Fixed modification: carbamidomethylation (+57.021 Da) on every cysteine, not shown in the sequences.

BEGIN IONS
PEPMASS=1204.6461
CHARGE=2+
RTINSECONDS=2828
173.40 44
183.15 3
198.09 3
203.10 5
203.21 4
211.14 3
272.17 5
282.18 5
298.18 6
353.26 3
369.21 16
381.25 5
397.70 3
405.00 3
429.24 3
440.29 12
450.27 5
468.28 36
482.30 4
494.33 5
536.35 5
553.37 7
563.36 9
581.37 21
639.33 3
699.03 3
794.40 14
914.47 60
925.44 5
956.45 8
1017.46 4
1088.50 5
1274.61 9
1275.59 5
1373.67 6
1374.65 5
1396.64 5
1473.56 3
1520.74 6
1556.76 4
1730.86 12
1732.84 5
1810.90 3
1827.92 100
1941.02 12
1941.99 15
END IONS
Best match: SPLAVLPPLFVASVENANTSEPR (confidence 0.90)
Modifications: none
Monoisotopic mass: 2407.2747 Da
Mass error: +1.2 ppm
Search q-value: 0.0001
Protein match: HPP family protein (FEAC_27320, A0A0D8FQI5)
Residues: 180-202
Ions assigned: {"183.15": "internal PL-CO", "211.14": "internal PL", "272.17": "y2", "282.18": "internal PLA", "298.18": "b3", "369.21": "b4", "381.25": "internal PLAV", "440.29": "a5", "450.27": "b5-H2O", "468.28": "b5", "494.33": "internal PLAVL", "553.37": "a6", "563.36": "b6-H2O", "581.37": "b6", "914.47": "y17++", "1017.46": "y9", "1274.61": "y12", "1373.67": "y13", "1520.74": "y14", "1730.86": "y16", "1810.90": "y17-NH3", "1827.92": "y17", "1941.02": "y18"}

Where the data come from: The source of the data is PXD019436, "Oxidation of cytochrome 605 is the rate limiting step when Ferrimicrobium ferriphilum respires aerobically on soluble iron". Source organism: Ferrimicrobium acidiphilum DSM 19497. Cells lysed in 1% SDS with sonication, reduced with TCEP, alkylated with iodoacetamide, chloroform-methanol precipitated, trypsin digested, SepPak cleaned, basic reverse phase fractionated into 12 fractions; nano C18 LC on Orbitrap Fusion, DDA HCD. Sample conditions: run type: fraction series; strain: DSM 19497; material: cells; fraction: basic reverse phase fraction 05. The proteins had been digested by trypsin. The instrument was Orbitrap Fusion, and the fragmentation method was HCD.